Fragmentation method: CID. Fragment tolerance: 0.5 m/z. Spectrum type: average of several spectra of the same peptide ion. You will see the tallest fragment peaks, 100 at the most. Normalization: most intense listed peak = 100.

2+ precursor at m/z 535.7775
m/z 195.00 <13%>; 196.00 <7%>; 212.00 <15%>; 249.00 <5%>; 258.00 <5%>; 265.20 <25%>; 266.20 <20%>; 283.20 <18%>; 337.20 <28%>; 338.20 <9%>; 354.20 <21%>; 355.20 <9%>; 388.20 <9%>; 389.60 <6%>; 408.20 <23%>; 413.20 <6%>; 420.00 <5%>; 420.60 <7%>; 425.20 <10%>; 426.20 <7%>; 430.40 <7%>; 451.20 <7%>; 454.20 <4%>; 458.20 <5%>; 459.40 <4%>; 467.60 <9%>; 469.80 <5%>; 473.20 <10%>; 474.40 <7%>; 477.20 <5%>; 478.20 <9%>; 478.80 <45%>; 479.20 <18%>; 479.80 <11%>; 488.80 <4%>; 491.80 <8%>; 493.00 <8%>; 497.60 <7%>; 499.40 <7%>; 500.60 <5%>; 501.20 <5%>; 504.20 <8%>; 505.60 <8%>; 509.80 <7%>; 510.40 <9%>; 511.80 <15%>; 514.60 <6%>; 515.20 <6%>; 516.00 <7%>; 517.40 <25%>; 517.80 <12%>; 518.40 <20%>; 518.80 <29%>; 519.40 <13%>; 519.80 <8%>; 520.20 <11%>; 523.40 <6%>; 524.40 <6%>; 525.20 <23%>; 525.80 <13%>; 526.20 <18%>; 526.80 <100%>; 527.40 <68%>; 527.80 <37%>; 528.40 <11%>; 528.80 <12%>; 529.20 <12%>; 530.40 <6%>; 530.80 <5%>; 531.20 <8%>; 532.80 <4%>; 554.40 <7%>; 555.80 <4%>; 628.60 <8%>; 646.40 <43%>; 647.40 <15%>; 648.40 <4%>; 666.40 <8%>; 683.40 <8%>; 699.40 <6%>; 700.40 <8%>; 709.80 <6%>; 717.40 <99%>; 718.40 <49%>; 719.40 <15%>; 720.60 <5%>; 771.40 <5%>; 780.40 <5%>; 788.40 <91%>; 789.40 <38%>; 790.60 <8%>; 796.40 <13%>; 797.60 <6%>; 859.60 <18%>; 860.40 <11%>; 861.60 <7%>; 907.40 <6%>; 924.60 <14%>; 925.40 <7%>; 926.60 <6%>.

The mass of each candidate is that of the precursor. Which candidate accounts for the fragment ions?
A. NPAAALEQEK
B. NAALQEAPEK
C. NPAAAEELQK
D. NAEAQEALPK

Pick C, NPAAAEELQK. Matches among the b and y ions: 12 for A, 3 for B, 16 for C and 3 for D.

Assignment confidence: very high
Peak assignments: prec-H2O 2+ (526.80), y6 (717.40), y7 (788.40), y6 M+1 (718.40), y9 2+ (478.80), y5 (646.40), y7 M+1 (789.40), b4-NH3 (337.20), y4 (517.40), b3-H2O (265.20), b5-NH3 (408.20), b4 (354.20), b3 (283.20), y8 (859.60), y5 M+1 (647.40), b9 (924.60), b8 (796.40), y8 M+1 (860.40), b5 (425.20), y3 (388.20), b7 (683.40), b7-NH3 (666.40), y6-NH3 (700.40), y4-H2O (499.40), b9 M+1 (925.40), b6 (554.40), y6-H2O (699.40), b8 M+1 (797.60), b9-NH3 (907.40), y7-NH3 (771.40)